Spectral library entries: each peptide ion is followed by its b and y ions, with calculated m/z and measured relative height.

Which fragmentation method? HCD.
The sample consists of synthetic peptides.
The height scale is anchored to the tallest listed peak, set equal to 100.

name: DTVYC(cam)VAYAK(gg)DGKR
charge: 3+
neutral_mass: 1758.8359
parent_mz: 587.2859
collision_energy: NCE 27
mass_to_charge: [175.119,217.082,316.150,360.235,394.722,475.262,476.254,511.773,561.307,641.322,717.400,722.854,772.388,788.437,951.501,1022.538,1121.606]
relInt: [4,21,6,4,2,4,5,14,21,46,6,100,44,13,14,21,10]
assignment: ["y1","b2","b3","y3","y6++","y4","y7++","y8++","y9++","y10++","y5","y11++","y12++","y6","y7","y8","y9"]

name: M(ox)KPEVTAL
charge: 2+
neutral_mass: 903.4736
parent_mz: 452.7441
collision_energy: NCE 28
mass_to_charge: [132.102,203.139,276.138,301.154,304.187,351.678,373.190,387.197,502.233,601.301,702.349,773.386]
relInt: [100,64,13,5,7,11,11,12,11,33,53,67]
assignment: ["y1","y2","b2","b5++","y3","b6++","b3","b7++","b4","b5","b6","b7"]

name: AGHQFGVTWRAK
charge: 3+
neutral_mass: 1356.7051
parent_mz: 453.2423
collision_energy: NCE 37
mass_to_charge: [129.066,147.113,218.150,266.125,280.669,331.193,374.251,394.183,541.252,560.330,598.273,661.378,697.342,760.446,817.468,964.536,1092.595]
relInt: [6,8,5,38,4,13,19,16,5,61,36,100,5,8,15,7,2]
assignment: ["b2","y1","y2","b3","y4++","y5++","y3","b4","b5","y4","b6","y5","b7","y6","y7","y8","y9"]

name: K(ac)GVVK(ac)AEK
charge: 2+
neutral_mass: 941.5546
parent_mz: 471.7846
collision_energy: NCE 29
mass_to_charge: [147.113,228.134,276.155,298.692,327.203,347.193,426.271,517.298,596.377,616.366,667.414,715.435,772.456,796.456]
relInt: [31,51,10,4,78,41,19,54,10,81,7,48,100,7]
assignment: ["y1","b2","y2","b5++","b3","y3","b4","y4","b5","y5","b6","y6","y7","b7"]

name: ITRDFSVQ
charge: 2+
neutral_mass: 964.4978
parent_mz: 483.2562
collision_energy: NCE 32
mass_to_charge: [147.076,215.139,246.145,371.240,486.267,633.336,720.367,751.373,819.436,852.421]
relInt: [100,2,10,3,7,7,62,5,73,10]
assignment: ["y1","b2","y2","b3","b4","b5","b6","y6","b7","y7"]

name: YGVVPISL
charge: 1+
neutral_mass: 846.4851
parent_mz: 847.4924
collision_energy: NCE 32
mass_to_charge: [219.134,221.092,320.160,332.218,419.229,429.271,516.282,528.339,716.398]
relInt: [16,24,70,6,8,100,6,9,2]
assignment: ["y2","b2","b3","y3","b4","y4","b5","y5","b7"]

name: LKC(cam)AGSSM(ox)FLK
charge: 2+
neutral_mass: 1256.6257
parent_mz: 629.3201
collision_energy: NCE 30
mass_to_charge: [147.113,242.186,260.197,402.217,407.265,426.191,473.254,499.725,508.731,572.778,641.333,728.365,785.386,856.423,998.443,1016.454,1111.527]
relInt: [23,38,6,23,5,2,6,2,7,39,2,2,29,37,12,100,3]
assignment: ["y1","b2","y2","b3","y3","b8++","b4","b9++","y9++","y10++","y5","y6","y7","y8","b9","y9","b10"]

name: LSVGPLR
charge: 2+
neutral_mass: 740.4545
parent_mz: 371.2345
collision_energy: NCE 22
mass_to_charge: [175.119,201.123,271.176,314.692,357.213,385.256,442.277,541.346,628.378]
relInt: [3,37,13,2,2,17,78,100,70]
assignment: ["y1","b2","y5++","y6++","b4","y3","y4","y5","y6"]

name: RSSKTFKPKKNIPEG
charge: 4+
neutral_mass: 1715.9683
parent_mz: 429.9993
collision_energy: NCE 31
mass_to_charge: [205.082,230.137,244.140,280.661,302.135,331.172,393.229,418.243,434.926,459.267,472.621,504.972,505.803,530.817,547.986,560.315,579.338,594.864,629.861,651.886,707.383,708.428,835.478,882.504]
relInt: [8,8,8,12,46,31,8,58,27,69,100,27,8,12,27,8,8,12,12,15,15,15,15,4]
assignment: ["y2","b4++","b2","b5++","y3","b3","y7++","b7++","b11+++","b4","b12+++","b13+++","y9++","b9++","b14+++","b5","y10++","b10++","y11++","b11++","b6","b12++","b7","y8"]

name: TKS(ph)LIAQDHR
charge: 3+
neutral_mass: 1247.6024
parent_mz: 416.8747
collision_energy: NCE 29
mass_to_charge: [156.593,175.119,214.106,230.150,278.135,312.178,313.654,370.196,397.148,426.738,427.205,510.232,555.263,623.316,626.300,694.354,739.385,852.469]
relInt: [8,25,4,19,5,100,17,10,2,3,32,3,42,5,80,3,12,3]
assignment: ["y2++","y1","y3++","b2","y4++","y2","y5++","y6++","b3","y7++","y3","b4","y4","b5","y5","b6","y6","y7"]

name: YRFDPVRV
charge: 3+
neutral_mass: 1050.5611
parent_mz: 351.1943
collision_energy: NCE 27
mass_to_charge: [118.086,235.658,274.187,291.637,320.172,373.256,444.756,467.240,470.309,582.267,585.336,679.320]
relInt: [2,28,32,9,33,45,10,15,100,40,2,3]
assignment: ["y1","y4++","y2","b4++","b2","y3","y7++","b3","y4","b4","y5","b5"]